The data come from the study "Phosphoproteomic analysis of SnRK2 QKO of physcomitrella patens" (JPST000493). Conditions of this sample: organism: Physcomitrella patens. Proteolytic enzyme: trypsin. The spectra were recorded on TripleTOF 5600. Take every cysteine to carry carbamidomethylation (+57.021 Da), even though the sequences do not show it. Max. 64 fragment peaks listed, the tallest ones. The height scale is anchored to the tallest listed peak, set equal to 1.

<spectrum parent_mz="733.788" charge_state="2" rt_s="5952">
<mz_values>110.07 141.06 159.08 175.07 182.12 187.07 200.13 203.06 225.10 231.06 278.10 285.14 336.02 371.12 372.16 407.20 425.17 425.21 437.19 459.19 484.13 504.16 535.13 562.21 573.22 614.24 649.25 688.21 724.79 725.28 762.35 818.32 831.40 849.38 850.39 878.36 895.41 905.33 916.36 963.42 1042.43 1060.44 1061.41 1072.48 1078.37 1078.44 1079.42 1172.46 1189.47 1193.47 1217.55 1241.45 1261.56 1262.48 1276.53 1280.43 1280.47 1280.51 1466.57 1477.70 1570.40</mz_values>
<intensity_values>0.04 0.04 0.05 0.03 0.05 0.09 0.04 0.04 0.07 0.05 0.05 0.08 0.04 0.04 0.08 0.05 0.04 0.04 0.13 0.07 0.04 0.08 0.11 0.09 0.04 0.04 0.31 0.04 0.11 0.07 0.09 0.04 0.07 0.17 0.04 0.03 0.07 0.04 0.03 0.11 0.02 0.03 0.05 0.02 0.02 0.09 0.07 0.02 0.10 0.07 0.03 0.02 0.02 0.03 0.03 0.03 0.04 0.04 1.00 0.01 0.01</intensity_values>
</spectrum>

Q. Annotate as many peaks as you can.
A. y3 +SGD 278.10, y4 +F 425.17, y6 +SH 649.25, y7 +I 762.35, y8 +S 849.38, y9 +N 963.42, y10 +D 1078.44, y11 +D 1193.47, y12 +S 1280.51, b2 +AD 187.07, b5 +SDD 504.16, b8 +NSI 818.32, b11 +SHF 1189.47, b12 +S 1276.53, y10-H2O 1060.44, y10-NH3 1061.41, y12-H2O 1262.48, b4-H2O 371.12, b7-NH3 688.21, b11-NH3 1172.46, a2 159.08, precursor-H2O^2+ 724.79, precursor-NH3^2+ 725.28, precursor 1466.57, internal-SHF 372.16, internal-SISH 425.21, internal-SHFS 459.19, immonium H 110.07

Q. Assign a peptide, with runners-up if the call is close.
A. ADSDDNSISHFSGD
Certainty: 99%